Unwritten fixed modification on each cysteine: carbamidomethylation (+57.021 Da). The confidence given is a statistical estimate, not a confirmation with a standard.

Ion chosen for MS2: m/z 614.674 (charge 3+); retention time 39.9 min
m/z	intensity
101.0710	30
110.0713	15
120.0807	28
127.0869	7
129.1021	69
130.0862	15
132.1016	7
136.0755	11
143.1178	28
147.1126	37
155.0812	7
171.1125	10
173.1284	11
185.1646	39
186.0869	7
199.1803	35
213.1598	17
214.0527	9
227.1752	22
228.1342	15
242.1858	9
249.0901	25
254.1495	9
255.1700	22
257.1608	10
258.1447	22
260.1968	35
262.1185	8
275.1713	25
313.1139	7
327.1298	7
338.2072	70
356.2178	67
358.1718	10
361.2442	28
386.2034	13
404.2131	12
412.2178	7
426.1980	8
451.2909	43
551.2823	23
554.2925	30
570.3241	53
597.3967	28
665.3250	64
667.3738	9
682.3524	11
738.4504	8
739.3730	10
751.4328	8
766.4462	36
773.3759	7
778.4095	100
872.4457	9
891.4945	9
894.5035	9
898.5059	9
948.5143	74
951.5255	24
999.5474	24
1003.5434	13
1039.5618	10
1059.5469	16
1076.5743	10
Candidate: VLKGDGPVQGIINFEQK - 99%
Theoretical neutral mass: 1841.0047 Da; Bonds covered: 12 of 16; Organism: Homo sapiens; Precursor neutral mass: 1841.000 Da
Fragment ions:
imm Q	101.0710
imm F	120.0807
internal-GP-CO	127.0869
y1-H2O	129.1021
y1-NH3	130.0862
internal-GI-CO	143.1178
y1	147.1126
internal-GP	155.0812
internal-GI	171.1125
a2	185.1646
internal-QG	186.0869
internal-II-CO	199.1803
b2	213.1598
internal-II	227.1752
internal-VQ	228.1342
internal-LK	242.1858
internal-GPV	254.1495
y2-H2O	257.1608
y2-NH3	258.1447
internal-NF	262.1185
y2	275.1713
internal-GDGP	327.1298
internal-KGDG	358.1718
y3-H2O	386.2034
y3	404.2131
y4	551.2823
b6	570.3241
y5	665.3250
b7	667.3738
a8	738.4504
b8	766.4462
y6	778.4095
y7	891.4945
b9	894.5035
y8	948.5143
b10	951.5255
y9-NH3	1059.5469
y9	1076.5743

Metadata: Species of origin: Homo sapiens. The sample: clinical group: histologically normal; time: adult; material: B cells; extract: basic reversed-phase peptide fractionation; method: basic reversed-phase fractionation, LTQ Orbitrap Velos; fraction: 02. Acquired with HCD fragmentation.